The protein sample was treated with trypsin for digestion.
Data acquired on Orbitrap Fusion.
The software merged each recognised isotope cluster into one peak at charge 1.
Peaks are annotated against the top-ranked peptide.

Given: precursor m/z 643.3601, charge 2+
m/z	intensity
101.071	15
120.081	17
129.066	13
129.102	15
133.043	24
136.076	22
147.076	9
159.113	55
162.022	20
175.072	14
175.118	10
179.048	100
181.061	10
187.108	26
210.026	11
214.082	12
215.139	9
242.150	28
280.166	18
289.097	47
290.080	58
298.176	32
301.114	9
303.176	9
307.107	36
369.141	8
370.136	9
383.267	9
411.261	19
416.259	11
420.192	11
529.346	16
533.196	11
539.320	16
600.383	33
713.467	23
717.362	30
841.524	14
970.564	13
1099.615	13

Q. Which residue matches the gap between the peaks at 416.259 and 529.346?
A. Measured gap 113.087 versus residue mass 113.084: a match to leucine or isoleucine (L/I).

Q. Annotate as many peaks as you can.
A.
ion	m/z
immonium Q	101.071
a2	159.113
y1	175.118
b2	187.108
y2	303.176
y3	416.259
y4	529.346
y5	600.383
y6	713.467
y7	841.524
y8	970.564
y9	1099.615

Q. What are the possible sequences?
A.
* SVEEQLALIQR (99%)

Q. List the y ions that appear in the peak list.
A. y1, y2, y3, y4, y5, y6, y7, y8 and y9.

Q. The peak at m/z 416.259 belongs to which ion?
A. The ion observed at m/z 416.259 is y3. It represents the last 3 residues (IQR), charge 1+.

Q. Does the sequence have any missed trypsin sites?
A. Count: 0.